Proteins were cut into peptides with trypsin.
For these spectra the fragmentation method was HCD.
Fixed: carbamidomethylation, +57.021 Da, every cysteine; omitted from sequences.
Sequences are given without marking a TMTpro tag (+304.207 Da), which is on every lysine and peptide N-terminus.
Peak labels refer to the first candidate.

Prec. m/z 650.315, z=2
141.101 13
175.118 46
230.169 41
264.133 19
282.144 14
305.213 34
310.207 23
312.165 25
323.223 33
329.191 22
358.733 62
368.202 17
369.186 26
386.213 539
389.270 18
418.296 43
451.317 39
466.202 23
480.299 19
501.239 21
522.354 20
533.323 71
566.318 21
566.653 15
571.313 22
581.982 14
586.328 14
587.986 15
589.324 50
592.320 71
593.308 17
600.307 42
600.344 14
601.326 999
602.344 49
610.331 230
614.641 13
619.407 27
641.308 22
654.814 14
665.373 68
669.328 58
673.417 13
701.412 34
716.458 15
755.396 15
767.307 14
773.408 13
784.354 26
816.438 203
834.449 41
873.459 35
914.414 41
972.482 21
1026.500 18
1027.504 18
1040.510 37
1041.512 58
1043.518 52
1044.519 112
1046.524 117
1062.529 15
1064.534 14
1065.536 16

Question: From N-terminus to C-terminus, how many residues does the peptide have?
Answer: Residue count: 9.

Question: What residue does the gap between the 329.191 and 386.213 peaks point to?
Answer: Difference 57.022, in line with glycine (G) (residue mass 57.021).

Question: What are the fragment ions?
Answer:
* 175.118 = y1
* 329.191 = y3
* 386.213 = y4
* 501.239 = y5
* 600.307 = y6
* 767.307 = y7
* 418.296 = b1
* 533.323 = b2
* 914.414 = b5
* 312.165 = y3-17
* 368.202 = y4-18
* 369.186 = y4-17
* 669.328 = y7-98
* 784.354 = y8-98
* 602.344 = b3-98
* 701.412 = b4-98
* 816.438 = b5-98
* 873.459 = b6-98
* 601.326 = p-98^2+
* 641.308 = p-18^2+
* 305.213 = whole tag

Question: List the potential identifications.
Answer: LDS[+79.9663]VDGPGR
Probability: 99%
Alternatives: n/a

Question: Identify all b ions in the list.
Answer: b1, b2 and b5.